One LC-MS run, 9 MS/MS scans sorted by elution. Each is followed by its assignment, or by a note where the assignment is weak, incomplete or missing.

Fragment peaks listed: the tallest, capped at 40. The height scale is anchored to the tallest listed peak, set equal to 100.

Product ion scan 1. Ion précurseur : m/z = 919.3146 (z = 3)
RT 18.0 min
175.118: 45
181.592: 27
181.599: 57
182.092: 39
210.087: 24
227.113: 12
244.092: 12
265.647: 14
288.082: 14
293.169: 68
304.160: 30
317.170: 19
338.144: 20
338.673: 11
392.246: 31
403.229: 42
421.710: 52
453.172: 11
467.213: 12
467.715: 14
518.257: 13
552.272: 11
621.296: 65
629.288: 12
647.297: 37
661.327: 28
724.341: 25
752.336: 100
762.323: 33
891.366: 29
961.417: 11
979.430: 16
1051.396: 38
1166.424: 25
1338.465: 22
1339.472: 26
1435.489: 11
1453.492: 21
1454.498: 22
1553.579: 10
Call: [TMTpro]-SC[Carbamidomethyl]S[Phospho]MSS[Phospho]AQDGDDC[Carbamidomethyl]EDEDVER
Assignment confidence: weak
Other possibilities: [TMTpro]-SC[Carbamidomethyl]S[Phospho]MS[Phospho]SAQDGDDC[Carbamidomethyl]EDEDVER - very weak; [TMTpro]-SC[Carbamidomethyl]SMS[Phospho]S[Phospho]AQDGDDC[Carbamidomethyl]EDEDVER - very weak
The fragments leave the site open.
Source protein: Serine/threonine/tyrosine-interacting-like protein 2 (Styxl2, Q148W8)
Peak labels for the first candidate:
175.118: 45 <y1>
181.592: 27 <unknown>
181.599: 57 <unknown>
182.092: 39 <unknown>
210.087: 24 <unknown>
227.113: 12 <unknown>
244.092: 12 <QD internal>
265.647: 14 <unknown>
288.082: 14 <DGD internal>
293.169: 68 <unknown>
304.160: 30 <y2>
317.170: 19 <unknown>
338.144: 20 <unknown>
338.673: 11 <unknown>
392.246: 31 <b1>
403.229: 42 <y3>
421.710: 52 <unknown>
453.172: 11 <unknown>
467.213: 12 <unknown>
467.715: 14 <unknown>
518.257: 13 <y4>
552.272: 11 <b2>
621.296: 65 <b3-H3PO4>
629.288: 12 <y5-H2O>
647.297: 37 <y5>
661.327: 28 <unknown>
724.341: 25 <unknown>
752.336: 100 <b4-H3PO4>
762.323: 33 <y6>
891.366: 29 <y7>
961.417: 11 <unknown>
979.430: 16 <unknown>
1051.396: 38 <y8>
1166.424: 25 <y9>
1338.465: 22 <y11>
1339.472: 26 <y11 isotope>
1435.489: 11 <y12-H2O>
1453.492: 21 <y12>
1454.498: 22 <y12 isotope>
1553.579: 10 <unknown>

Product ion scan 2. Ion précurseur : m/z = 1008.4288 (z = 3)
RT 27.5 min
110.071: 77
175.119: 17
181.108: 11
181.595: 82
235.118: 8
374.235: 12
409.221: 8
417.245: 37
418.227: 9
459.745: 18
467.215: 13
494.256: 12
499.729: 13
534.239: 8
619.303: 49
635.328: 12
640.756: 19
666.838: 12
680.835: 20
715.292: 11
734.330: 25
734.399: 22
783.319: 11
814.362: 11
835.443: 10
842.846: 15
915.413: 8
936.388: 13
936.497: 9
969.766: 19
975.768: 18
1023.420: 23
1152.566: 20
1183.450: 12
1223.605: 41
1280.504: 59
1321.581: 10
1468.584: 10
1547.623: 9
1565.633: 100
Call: [TMTpro]-S[Phospho]SSSVTTSEAHPSTPC[Carbamidomethyl]SSDDSDLER
Assignment confidence: moderate
Other possibilities: [TMTpro]-SS[Phospho]SSVTTSEAHPSTPC[Carbamidomethyl]SSDDSDLER - very weak; [TMTpro]-SSS[Phospho]SVTTSEAHPSTPC[Carbamidomethyl]SSDDSDLER - very weak
The fragments leave the site open.
Source protein: Vasodilator-stimulated phosphoprotein (Vasp, P70460)
Peak labels for the first candidate:
110.071: 77 <Imm-H>
175.119: 17 <y1>
181.108: 11 <unknown>
181.595: 82 <unknown>
235.118: 8 <HP internal>
374.235: 12 <unknown>
409.221: 8 <unknown>
417.245: 37 <y3>
418.227: 9 <unknown>
459.745: 18 <unknown>
467.215: 13 <unknown>
494.256: 12 <unknown>
499.729: 13 <unknown>
534.239: 8 <unknown>
619.303: 49 <y5>
635.328: 12 <b4-H3PO4>
640.756: 19 <y11++>
666.838: 12 <unknown>
680.835: 20 <b11-H3PO4++>
715.292: 11 <b4-H2O>
734.330: 25 <y6>
734.399: 22 <b5-H3PO4>
783.319: 11 <y14++>
814.362: 11 <b5-H2O>
835.443: 10 <b6-H3PO4>
842.846: 15 <y15-H2O++>
915.413: 8 <b6-H2O>
936.388: 13 <y8>
936.497: 9 <b7-H3PO4>
969.766: 19 <unknown>
975.768: 18 <precursor-H3PO4+++>
1023.420: 23 <y9>
1152.566: 20 <b9-H3PO4>
1183.450: 12 <y10>
1223.605: 41 <b10-H3PO4>
1280.504: 59 <y11>
1321.581: 10 <b10>
1468.584: 10 <y13>
1547.623: 9 <y14-H2O>
1565.633: 100 <y14>

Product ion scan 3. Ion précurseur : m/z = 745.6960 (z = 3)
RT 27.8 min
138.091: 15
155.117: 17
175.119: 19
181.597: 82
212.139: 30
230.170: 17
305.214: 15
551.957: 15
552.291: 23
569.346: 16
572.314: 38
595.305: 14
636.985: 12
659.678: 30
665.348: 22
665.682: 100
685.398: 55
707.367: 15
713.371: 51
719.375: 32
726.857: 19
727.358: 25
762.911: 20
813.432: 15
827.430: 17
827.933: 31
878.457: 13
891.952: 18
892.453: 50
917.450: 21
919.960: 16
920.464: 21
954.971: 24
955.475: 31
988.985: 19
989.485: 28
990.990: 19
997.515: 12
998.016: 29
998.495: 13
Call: [TMTpro]-AK[TMTpro]DDDDS[Phospho]DIPTAQR
Assignment confidence: weak
Peak labels:
138.091: 15 <unknown>
155.117: 17 <unknown>
175.119: 19 <y1>
181.597: 82 <unknown>
212.139: 30 <unknown>
230.170: 17 <unknown>
305.214: 15 <tag ion>
551.957: 15 <unknown>
552.291: 23 <unknown>
569.346: 16 <unknown>
572.314: 38 <y5>
595.305: 14 <unknown>
636.985: 12 <unknown>
659.678: 30 <unknown>
665.348: 22 <unknown>
665.682: 100 <unknown>
685.398: 55 <y6>
707.367: 15 <unknown>
713.371: 51 <unknown>
719.375: 32 <unknown>
726.857: 19 <b8-H3PO4++>
727.358: 25 <b8-H3PO4++ isotope>
762.911: 20 <unknown>
813.432: 15 <unknown>
827.430: 17 <unknown>
827.933: 31 <unknown>
878.457: 13 <unknown>
891.952: 18 <unknown>
892.453: 50 <unknown>
917.450: 21 <unknown>
919.960: 16 <unknown>
920.464: 21 <unknown>
954.971: 24 <unknown>
955.475: 31 <unknown>
988.985: 19 <unknown>
989.485: 28 <unknown>
990.990: 19 <unknown>
997.515: 12 <unknown>
998.016: 29 <unknown>
998.495: 13 <unknown>

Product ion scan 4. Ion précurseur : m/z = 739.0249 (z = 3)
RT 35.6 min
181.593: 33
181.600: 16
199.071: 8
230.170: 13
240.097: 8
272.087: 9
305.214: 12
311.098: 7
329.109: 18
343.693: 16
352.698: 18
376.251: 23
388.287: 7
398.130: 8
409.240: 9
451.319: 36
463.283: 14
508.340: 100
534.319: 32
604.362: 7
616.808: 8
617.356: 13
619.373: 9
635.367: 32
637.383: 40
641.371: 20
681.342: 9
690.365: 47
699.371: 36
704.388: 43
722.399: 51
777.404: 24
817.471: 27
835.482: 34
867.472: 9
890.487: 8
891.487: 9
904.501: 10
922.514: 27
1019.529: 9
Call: [TMTpro]-ASATSLSGS[Phospho]DSETEGK[TMTpro]
Assignment confidence: weak
Other possibilities: [TMTpro]-ASATSLSGSDS[Phospho]ETEGK[TMTpro] - weak
The fragments leave the site open.
Peak labels for the first candidate:
181.593: 33 <unknown>
181.600: 16 <unknown>
199.071: 8 <unknown>
230.170: 13 <unknown>
240.097: 8 <unknown>
272.087: 9 <unknown>
305.214: 12 <tag ion>
311.098: 7 <unknown>
329.109: 18 <unknown>
343.693: 16 <unknown>
352.698: 18 <unknown>
376.251: 23 <b1>
388.287: 7 <unknown>
398.130: 8 <unknown>
409.240: 9 <unknown>
451.319: 36 <y1>
463.283: 14 <b2>
508.340: 100 <y2>
534.319: 32 <b3>
604.362: 7 <unknown>
616.808: 8 <unknown>
617.356: 13 <b4-H2O>
619.373: 9 <y3-H2O>
635.367: 32 <b4>
637.383: 40 <y3>
641.371: 20 <unknown>
681.342: 9 <unknown>
690.365: 47 <unknown>
699.371: 36 <unknown>
704.388: 43 <b5-H2O>
722.399: 51 <b5>
777.404: 24 <unknown>
817.471: 27 <b6-H2O>
835.482: 34 <b6>
867.472: 9 <y5>
890.487: 8 <unknown>
891.487: 9 <unknown>
904.501: 10 <b7-H2O>
922.514: 27 <b7>
1019.529: 9 <unknown>

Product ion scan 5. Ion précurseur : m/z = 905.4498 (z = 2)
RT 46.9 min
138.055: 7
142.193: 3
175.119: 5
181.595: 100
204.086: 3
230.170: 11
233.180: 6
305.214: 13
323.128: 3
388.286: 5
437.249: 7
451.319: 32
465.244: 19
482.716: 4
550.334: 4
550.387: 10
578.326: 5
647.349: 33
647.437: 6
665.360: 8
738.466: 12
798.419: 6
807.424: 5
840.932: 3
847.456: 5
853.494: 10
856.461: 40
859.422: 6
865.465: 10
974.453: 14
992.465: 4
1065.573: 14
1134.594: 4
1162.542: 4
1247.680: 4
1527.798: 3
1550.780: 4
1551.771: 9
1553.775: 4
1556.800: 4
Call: [TMTpro]-C[Carbamidomethyl]LS[Phospho]PDDSTVK[TMTpro]
Assignment confidence: very strong
Modifications: a TMTpro tag on the N-terminus, carbamidomethylation on C1, phosphorylation on S3 and a TMTpro tag on K10 | Calculated monoisotopic mass: 1808.8877 Da | Explained intensity: 51% | Source protein: Microtubule-associated protein 1A (Map1a, Q9QYR6)
Peak labels:
138.055: 7 <unknown>
142.193: 3 <unknown>
175.119: 5 <unknown>
181.595: 100 <unknown>
204.086: 3 <unknown>
230.170: 11 <unknown>
233.180: 6 <unknown>
305.214: 13 <tag ion>
323.128: 3 <unknown>
388.286: 5 <unknown>
437.249: 7 <a1>
451.319: 32 <y1>
465.244: 19 <b1>
482.716: 4 <unknown>
550.334: 4 <a2>
550.387: 10 <y2>
578.326: 5 <b2>
647.349: 33 <b3-H3PO4>
647.437: 6 <unknown>
665.360: 8 <unknown>
738.466: 12 <y4>
798.419: 6 <unknown>
807.424: 5 <unknown>
840.932: 3 <unknown>
847.456: 5 <unknown>
853.494: 10 <y5>
856.461: 40 <precursor-H3PO4++>
859.422: 6 <b5-H3PO4>
865.465: 10 <unknown>
974.453: 14 <b6-H3PO4>
992.465: 4 <unknown>
1065.573: 14 <y7>
1134.594: 4 <y8-H3PO4>
1162.542: 4 <b8-H3PO4>
1247.680: 4 <y9-H3PO4>
1527.798: 3 <unknown>
1550.780: 4 <unknown>
1551.771: 9 <unknown>
1553.775: 4 <unknown>
1556.800: 4 <unknown>

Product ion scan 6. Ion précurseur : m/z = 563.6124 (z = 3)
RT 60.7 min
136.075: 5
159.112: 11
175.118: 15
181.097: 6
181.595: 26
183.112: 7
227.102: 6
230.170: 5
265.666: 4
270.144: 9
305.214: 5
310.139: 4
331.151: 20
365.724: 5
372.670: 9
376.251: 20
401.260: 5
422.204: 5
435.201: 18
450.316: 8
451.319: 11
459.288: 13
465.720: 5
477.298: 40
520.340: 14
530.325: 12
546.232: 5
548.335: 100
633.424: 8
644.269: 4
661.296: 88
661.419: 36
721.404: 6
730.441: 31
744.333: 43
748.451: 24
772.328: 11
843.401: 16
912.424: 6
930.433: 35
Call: [TMTpro]-ATALSVT[Phospho]PEMER
Assignment confidence: very strong
Modifications: a TMTpro tag on the N-terminus and phosphorylation on T7 | Calculated monoisotopic mass: 1687.8177 Da | Explained intensity: 81% | Source protein: Nebulette (Nebl, B7ZCI2)
Peak labels:
136.075: 5 <unknown>
159.112: 11 <unknown>
175.118: 15 <y1>
181.097: 6 <unknown>
181.595: 26 <unknown>
183.112: 7 <unknown>
227.102: 6 <PE internal>
230.170: 5 <unknown>
265.666: 4 <unknown>
270.144: 9 <unknown>
305.214: 5 <tag ion>
310.139: 4 <unknown>
331.151: 20 <y5++>
365.724: 5 <unknown>
372.670: 9 <y6-H3PO4++>
376.251: 20 <b1>
401.260: 5 <unknown>
422.204: 5 <y7-H3PO4++>
435.201: 18 <y3>
450.316: 8 <unknown>
451.319: 11 <unknown>
459.288: 13 <b2-H2O>
465.720: 5 <y8-H3PO4++>
477.298: 40 <b2>
520.340: 14 <a3>
530.325: 12 <b3-H2O>
546.232: 5 <y4-H2O>
548.335: 100 <b3>
633.424: 8 <a4>
644.269: 4 <y5-NH3>
661.296: 88 <y5>
661.419: 36 <b4>
721.404: 6 <unknown>
730.441: 31 <b5-H2O>
744.333: 43 <y6-H3PO4>
748.451: 24 <b5>
772.328: 11 <unknown>
843.401: 16 <y7-H3PO4>
912.424: 6 <unknown>
930.433: 35 <y8-H3PO4>

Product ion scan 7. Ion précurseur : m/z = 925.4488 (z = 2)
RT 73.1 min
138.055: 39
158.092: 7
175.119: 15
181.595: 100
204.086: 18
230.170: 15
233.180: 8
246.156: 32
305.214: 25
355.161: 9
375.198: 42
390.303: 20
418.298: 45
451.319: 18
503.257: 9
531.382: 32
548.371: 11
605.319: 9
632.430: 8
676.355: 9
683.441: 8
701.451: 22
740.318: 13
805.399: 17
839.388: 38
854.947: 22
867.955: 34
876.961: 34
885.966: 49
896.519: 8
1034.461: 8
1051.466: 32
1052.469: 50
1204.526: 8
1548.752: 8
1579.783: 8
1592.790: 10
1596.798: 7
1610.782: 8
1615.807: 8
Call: [TMTpro]-LLTS[Phospho]PDVSYDEAR
Assignment confidence: very strong
Modifications: a TMTpro tag on the N-terminus and phosphorylation on S4 | Calculated monoisotopic mass: 1848.8831 Da | Explained intensity: 38% | Source protein: Spectrin beta chain, erythrocytic (Sptb, P15508)
Peak labels:
138.055: 39 <unknown>
158.092: 7 <y1-NH3>
175.119: 15 <y1>
181.595: 100 <unknown>
204.086: 18 <unknown>
230.170: 15 <unknown>
233.180: 8 <unknown>
246.156: 32 <y2>
305.214: 25 <tag ion>
355.161: 9 <unknown>
375.198: 42 <y3>
390.303: 20 <a1>
418.298: 45 <b1>
451.319: 18 <unknown>
503.257: 9 <unknown>
531.382: 32 <b2>
548.371: 11 <unknown>
605.319: 9 <unknown>
632.430: 8 <b3>
676.355: 9 <unknown>
683.441: 8 <unknown>
701.451: 22 <b4-H3PO4>
740.318: 13 <y6>
805.399: 17 <unknown>
839.388: 38 <y7>
854.947: 22 <unknown>
867.955: 34 <unknown>
876.961: 34 <unknown>
885.966: 49 <unknown>
896.519: 8 <unknown>
1034.461: 8 <unknown>
1051.466: 32 <y9>
1052.469: 50 <unknown>
1204.526: 8 <unknown>
1548.752: 8 <unknown>
1579.783: 8 <unknown>
1592.790: 10 <unknown>
1596.798: 7 <unknown>
1610.782: 8 <unknown>
1615.807: 8 <unknown>

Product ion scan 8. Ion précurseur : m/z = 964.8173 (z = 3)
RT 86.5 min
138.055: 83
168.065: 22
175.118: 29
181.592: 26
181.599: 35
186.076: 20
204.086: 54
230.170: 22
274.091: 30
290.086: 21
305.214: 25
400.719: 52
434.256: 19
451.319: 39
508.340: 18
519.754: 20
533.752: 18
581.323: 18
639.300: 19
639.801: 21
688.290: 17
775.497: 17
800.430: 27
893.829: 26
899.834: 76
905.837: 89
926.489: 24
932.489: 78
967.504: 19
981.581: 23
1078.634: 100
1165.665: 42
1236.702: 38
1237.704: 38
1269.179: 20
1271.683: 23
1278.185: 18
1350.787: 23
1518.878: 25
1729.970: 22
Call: [TMTpro]-GSGRS[Phospho]S[Phospho]PAPNPALASPGPAQLQLVR
Assignment confidence: weak
Other possibilities: [TMTpro]-GS[Phospho]GRSS[Phospho]PAPNPALASPGPAQLQLVR - very weak; [TMTpro]-GS[Phospho]GRS[Phospho]SPAPNPALASPGPAQLQLVR - very weak
The fragments leave the site open.
Source protein: KN motif and ankyrin repeat domain-containing protein 3 (Kank3, Q9Z1P7)
Peak labels for the first candidate:
138.055: 83 <unknown>
168.065: 22 <unknown>
175.118: 29 <y1>
181.592: 26 <unknown>
181.599: 35 <unknown>
186.076: 20 <unknown>
204.086: 54 <unknown>
230.170: 22 <unknown>
274.091: 30 <unknown>
290.086: 21 <unknown>
305.214: 25 <tag ion>
400.719: 52 <unknown>
434.256: 19 <unknown>
451.319: 39 <unknown>
508.340: 18 <unknown>
519.754: 20 <unknown>
533.752: 18 <b8-H3PO4++>
581.323: 18 <unknown>
639.300: 19 <b10-H3PO4++>
639.801: 21 <b10-H3PO4++ isotope>
688.290: 17 <b10++>
775.497: 17 <unknown>
800.430: 27 <unknown>
893.829: 26 <unknown>
899.834: 76 <unknown>
905.837: 89 <unknown>
926.489: 24 <unknown>
932.489: 78 <unknown>
967.504: 19 <unknown>
981.581: 23 <y9>
1078.634: 100 <y10>
1165.665: 42 <y11>
1236.702: 38 <y12>
1237.704: 38 <y12 isotope>
1269.179: 20 <unknown>
1271.683: 23 <unknown>
1278.185: 18 <unknown>
1350.787: 23 <unknown>
1518.878: 25 <unknown>
1729.970: 22 <unknown>

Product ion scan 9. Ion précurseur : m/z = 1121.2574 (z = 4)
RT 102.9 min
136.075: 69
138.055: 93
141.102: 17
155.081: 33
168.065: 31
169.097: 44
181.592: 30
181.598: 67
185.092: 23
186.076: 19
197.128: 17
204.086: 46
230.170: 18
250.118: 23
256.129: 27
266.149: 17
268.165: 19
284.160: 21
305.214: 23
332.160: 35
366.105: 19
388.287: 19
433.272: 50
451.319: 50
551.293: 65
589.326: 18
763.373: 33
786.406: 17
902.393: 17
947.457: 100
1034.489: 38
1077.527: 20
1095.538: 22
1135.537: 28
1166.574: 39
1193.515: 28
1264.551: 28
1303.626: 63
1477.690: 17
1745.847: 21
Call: [TMTpro]-QSS[Phospho]ASGYQAPSTPSFPVS[Phospho]PAYYPGLSSPATSPSPDSAAFR
Assignment confidence: very weak
Other possibilities: [TMTpro]-QS[Phospho]SASGYQAPSTPSFPVS[Phospho]PAYYPGLSSPATSPSPDSAAFR - very weak; [TMTpro]-QSS[Phospho]ASGYQAPST[Phospho]PSFPVSPAYYPGLSSPATSPSPDSAAFR - very weak; [TMTpro]-QS[Phospho]SASGYQAPST[Phospho]PSFPVSPAYYPGLSSPATSPSPDSAAFR - very weak
The fragments leave the site open.
Peak labels for the first candidate:
136.075: 69 <Imm-Y>
138.055: 93 <unknown>
141.102: 17 <AP-CO internal>
155.081: 33 <PG internal>
168.065: 31 <unknown>
169.097: 44 <AP internal>
181.592: 30 <unknown>
181.598: 67 <unknown>
185.092: 23 <PS internal>
186.076: 19 <unknown>
197.128: 17 <PV internal>
204.086: 46 <unknown>
230.170: 18 <unknown>
250.118: 23 <unknown>
256.129: 27 <APS internal>
266.149: 17 <unknown>
268.165: 19 <PGL internal>
284.160: 21 <unknown>
305.214: 23 <tag ion>
332.160: 35 <PSF internal>
366.105: 19 <unknown>
388.287: 19 <unknown>
433.272: 50 <b1>
451.319: 50 <unknown>
551.293: 65 <y5>
589.326: 18 <b3-H3PO4>
763.373: 33 <y7>
786.406: 17 <unknown>
902.393: 17 <b6>
947.457: 100 <y9>
1034.489: 38 <y10>
1077.527: 20 <unknown>
1095.538: 22 <b8-H3PO4>
1135.537: 28 <y11>
1166.574: 39 <b9-H3PO4>
1193.515: 28 <b8>
1264.551: 28 <b9>
1303.626: 63 <y13>
1477.690: 17 <y15>
1745.847: 21 <unknown>

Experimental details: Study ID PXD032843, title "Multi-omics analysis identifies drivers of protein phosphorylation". Material from Mus musculus was analysed. Conditions of this sample: strain: Collaborative Cross strains (mixed in multiplex); material: heart; treatment: fasted 6 hours; extract: Fe-NTA phosphopeptide enrichment; multiplexed samples: male and female mice of 58 Collaborative Cross strains plus pooled reference. The protease used was trypsin. Fragmentation was done with HCD.